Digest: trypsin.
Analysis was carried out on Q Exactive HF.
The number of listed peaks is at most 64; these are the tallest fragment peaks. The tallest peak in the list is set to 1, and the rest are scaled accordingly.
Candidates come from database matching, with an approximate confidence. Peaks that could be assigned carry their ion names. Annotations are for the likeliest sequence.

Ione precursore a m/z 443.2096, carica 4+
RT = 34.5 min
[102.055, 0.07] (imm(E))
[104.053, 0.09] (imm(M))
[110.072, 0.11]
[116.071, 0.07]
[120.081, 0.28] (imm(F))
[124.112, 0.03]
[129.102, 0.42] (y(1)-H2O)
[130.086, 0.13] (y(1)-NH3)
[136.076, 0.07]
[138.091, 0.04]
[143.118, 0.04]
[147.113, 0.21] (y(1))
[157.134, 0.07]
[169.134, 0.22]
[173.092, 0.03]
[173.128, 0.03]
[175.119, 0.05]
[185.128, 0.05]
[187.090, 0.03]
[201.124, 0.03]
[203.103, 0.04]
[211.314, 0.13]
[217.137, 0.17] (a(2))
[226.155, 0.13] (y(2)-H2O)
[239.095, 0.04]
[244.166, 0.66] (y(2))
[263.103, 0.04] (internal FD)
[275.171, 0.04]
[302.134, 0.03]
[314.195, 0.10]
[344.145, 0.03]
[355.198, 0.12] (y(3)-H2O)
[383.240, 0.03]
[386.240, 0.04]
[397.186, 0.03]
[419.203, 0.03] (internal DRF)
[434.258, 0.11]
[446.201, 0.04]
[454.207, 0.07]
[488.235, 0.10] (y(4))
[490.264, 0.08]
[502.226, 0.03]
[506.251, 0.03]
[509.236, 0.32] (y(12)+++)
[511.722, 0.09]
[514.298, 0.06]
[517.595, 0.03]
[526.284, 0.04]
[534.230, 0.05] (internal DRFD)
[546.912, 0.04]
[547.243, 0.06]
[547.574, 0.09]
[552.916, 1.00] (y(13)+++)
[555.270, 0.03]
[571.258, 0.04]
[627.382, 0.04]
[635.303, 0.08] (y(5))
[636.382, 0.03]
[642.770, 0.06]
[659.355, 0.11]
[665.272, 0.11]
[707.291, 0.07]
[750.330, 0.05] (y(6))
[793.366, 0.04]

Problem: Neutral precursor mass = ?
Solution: A neutral mass of 1768.809 Da follows from (m/z − 1.00728) × 4.

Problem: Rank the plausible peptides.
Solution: IMDRFDKNDFDEPK
Posterior probability: 0.99
Close rivals: -